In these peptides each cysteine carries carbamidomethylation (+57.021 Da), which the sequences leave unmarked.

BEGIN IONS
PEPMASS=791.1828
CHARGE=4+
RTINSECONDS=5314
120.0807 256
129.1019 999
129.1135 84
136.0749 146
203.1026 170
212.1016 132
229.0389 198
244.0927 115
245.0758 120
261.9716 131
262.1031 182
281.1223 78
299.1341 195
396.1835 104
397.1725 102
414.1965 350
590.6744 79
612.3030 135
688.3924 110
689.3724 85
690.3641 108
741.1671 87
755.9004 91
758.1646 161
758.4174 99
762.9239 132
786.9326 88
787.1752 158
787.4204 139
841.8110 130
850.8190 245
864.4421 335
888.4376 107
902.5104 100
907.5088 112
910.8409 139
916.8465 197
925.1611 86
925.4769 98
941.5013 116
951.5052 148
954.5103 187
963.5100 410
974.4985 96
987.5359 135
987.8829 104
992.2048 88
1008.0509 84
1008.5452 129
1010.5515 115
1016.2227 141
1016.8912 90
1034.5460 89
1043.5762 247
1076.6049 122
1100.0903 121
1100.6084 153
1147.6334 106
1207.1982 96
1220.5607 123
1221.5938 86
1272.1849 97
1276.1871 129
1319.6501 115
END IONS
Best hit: KLFTESTGVLALEDKELGRVILHPTPNSP
ID confidence: 90%
Runners-up: none found
PTMs: none | Chemical formula: C142H233N37O44 | Calculated mass: 3160.7132 Da | Error: -3.5 ppm | Explained intensity: 45% | Backbone bonds with an ion: 12 of 28 | Observed mass: 3160.702 Da | Residues whose order the peaks leave open: K1-F3, T4-E5, S6-G8, E13-L22, P24-T25, P26-N27
Matched peaks: {"F immonium": 120.0807, "R immonium": 129.1135, "y(2)": 203.1026, "internal PN": 212.1016, "internal ED": 245.0758, "y(3)-H2O": 299.1341, "y(4)-H2O": 396.1835, "y(4)-NH3": 397.1725, "y(4)": 414.1965, "y(6)": 612.3030, "precursor-NH3++++": 786.9326, "b(23)+++": 850.8190, "b(8)": 864.4421, "b(25)+++": 916.8465, "y(26)+++": 925.1611, "y(17)++": 951.5052, "b(9)": 963.5100, "y(18)++": 1008.0509, "y(18)++ iso1": 1008.5452, "b(28)+++": 1016.2227, "y(19)-H2O++": 1034.5460, "y(19)++": 1043.5762, "b(10)": 1076.6049, "y(20)++": 1100.0903, "b(11)": 1147.6334, "b(22)++": 1207.1982, "y(24)++": 1272.1849}

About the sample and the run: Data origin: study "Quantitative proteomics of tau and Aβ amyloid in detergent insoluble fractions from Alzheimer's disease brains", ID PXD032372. The sample material stems from Homo sapiens. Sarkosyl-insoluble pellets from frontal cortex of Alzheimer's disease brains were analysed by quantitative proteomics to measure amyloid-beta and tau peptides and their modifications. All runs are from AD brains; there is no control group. Experimental condition: material: frontal cortex; clinical group: Alzheimer's disease. The protein sample was treated with Lys-N for digestion. Fragmentation: HCD; instrument: Orbitrap Eclipse.